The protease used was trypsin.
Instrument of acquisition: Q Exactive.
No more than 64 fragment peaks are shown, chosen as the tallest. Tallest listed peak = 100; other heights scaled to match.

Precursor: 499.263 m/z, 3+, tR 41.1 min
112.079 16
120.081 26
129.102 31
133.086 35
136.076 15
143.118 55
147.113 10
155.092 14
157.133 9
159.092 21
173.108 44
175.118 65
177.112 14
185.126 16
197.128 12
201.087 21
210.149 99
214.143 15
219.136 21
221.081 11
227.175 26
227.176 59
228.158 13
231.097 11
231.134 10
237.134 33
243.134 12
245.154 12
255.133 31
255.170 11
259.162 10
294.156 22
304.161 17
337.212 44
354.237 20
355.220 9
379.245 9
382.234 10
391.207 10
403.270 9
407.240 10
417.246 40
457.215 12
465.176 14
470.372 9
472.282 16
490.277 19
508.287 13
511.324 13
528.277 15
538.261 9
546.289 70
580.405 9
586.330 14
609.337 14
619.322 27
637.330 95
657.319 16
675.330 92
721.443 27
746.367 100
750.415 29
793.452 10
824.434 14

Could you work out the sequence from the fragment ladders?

Precursor m/z 499.263 at 3+ works out to 1494.767 Da neutral mass.

The y series is read from the C-terminus and starts from water plus a proton (19.018):
y1 175.118: +156.100 = R
y2 304.161: +129.043 = E
y3 417.246: +113.085 = L/I
y4 546.289: +129.043 = E
y5 675.330: +129.041 = E
y6 746.367: +71.037 = A
Step from the final y ion to the whole peptide (MH+): 749.41 = a gap, not read here

With a proton (1.007) as the starting point, the b ladder from the N-terminus reads:
b2 237.134: +236.127 = possibly H + V (order not shown)
b3 294.156: +57.022 = G
b4 407.240: +113.084 = L/I
b5 508.287: +101.047 = T
b6 637.330: +129.043 = E
b7 750.415: +113.085 = L/I

Combined: <236.127>GLTELAEELER. These steps give only the mass of each gap. L is written for L/I.

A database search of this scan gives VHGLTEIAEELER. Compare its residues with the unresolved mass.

236.127 = VH (calculated 236.127)
Calculated mass 1494.768 Da; observed 1494.767 Da.

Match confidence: 0.99
Fragment assignments: 746.367 is y6, 637.330 is b6, 675.330 is y5, 546.289 is y4, 175.118 is y1, 417.246 is y3, 237.134 is b2, 750.415 is b7, 619.322 is b6-H2O, 294.156 is b3, 201.087 is int(AE), 490.277 is b5-H2O, 304.161 is y2, 657.319 is y5-H2O, 185.126 is int(IA), 528.277 is y4-H2O, 609.337 is a6, 508.287 is b5, 243.134 is int(EI), 231.097 is int(TE), 407.240 is b4, 157.133 is int(IA-CO), 379.245 is a4